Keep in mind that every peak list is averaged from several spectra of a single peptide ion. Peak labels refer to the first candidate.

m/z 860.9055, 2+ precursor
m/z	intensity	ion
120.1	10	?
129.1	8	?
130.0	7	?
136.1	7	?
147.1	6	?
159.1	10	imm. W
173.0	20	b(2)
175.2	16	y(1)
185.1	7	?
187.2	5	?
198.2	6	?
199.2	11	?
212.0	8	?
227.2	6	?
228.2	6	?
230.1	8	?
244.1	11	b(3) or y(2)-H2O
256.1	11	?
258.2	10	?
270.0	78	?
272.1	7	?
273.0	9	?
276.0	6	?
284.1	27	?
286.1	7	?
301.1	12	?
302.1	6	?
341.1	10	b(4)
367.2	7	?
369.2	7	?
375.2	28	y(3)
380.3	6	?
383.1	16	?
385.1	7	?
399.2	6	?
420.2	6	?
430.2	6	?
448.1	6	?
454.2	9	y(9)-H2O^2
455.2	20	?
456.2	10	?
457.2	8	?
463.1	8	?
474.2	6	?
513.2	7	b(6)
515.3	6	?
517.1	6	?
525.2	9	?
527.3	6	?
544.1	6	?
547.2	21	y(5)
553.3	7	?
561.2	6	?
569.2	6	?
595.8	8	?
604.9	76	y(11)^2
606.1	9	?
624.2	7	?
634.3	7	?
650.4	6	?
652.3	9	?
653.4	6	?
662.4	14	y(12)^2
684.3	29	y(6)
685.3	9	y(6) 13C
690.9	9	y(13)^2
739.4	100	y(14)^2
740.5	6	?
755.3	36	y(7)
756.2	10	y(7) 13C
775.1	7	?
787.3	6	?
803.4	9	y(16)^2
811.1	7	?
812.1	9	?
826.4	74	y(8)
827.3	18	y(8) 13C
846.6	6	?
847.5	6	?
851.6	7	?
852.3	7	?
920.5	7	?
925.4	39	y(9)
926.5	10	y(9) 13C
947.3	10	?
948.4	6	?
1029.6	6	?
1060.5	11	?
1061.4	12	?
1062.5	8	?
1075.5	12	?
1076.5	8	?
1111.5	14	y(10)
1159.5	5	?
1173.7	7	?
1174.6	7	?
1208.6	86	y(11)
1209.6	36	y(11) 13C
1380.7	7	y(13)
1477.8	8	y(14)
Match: DGAPGDPWVAAHGDLSR, very strong
Molecular formula: C74H109N23O25 | Explained intensity: 52% | Backbone bonds with an ion: 14 of 16 | Order not shown by the fragments: G13-D14, L15-S16

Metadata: The sample under study is from Zea mays. Ion dissociation was performed by HCD. The fragment scans are low resolution (about ±0.5 m/z).